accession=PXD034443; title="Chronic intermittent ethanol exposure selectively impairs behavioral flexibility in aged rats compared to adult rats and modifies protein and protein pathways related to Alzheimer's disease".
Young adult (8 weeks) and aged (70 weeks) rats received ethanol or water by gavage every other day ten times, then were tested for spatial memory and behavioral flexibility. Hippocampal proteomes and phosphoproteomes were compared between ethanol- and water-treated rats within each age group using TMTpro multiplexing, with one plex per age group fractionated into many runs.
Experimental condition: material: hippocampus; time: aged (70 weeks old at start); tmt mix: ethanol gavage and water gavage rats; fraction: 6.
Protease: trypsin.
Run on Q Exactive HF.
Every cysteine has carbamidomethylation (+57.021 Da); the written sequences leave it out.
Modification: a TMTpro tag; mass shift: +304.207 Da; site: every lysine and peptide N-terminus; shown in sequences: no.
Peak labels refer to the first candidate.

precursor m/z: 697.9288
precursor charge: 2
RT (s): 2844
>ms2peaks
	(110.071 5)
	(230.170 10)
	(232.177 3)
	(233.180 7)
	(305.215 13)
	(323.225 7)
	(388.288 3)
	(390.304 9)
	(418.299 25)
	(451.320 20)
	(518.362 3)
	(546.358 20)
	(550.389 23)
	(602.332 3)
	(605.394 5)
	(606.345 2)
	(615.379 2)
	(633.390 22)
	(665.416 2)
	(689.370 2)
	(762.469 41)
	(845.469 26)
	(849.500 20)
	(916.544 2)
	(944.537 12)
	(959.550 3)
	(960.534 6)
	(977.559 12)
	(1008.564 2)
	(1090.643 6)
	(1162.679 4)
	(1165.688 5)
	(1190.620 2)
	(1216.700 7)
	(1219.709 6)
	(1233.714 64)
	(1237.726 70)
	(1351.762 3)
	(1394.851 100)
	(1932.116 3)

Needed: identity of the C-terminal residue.
Lysine (K)

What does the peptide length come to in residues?
Residue count: 7.

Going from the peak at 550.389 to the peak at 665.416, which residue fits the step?
The spacing of 115.027 matches aspartate (D), whose residue mass is 115.027.

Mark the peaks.
y1 = 451.320; y2 = 550.389; y3 = 665.416; y4 = 762.469; y5 = 849.500; y6 = 977.559; b1 = 418.299; b2 = 546.358; b3 = 633.390; b5 = 845.469; b6 = 944.537; y6-H2O = 959.550; y6-NH3 = 960.534; b3-H2O = 615.379; a1 = 390.304; a2 = 518.362; a3 = 605.394; a6 = 916.544; precursor = 1394.851; tag ion = 305.215

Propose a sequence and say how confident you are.
LQSPDVK
Confidence in the match: 99%

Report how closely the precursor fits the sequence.
The theoretical m/z is 697.9286, which gives an error of +0.3 ppm.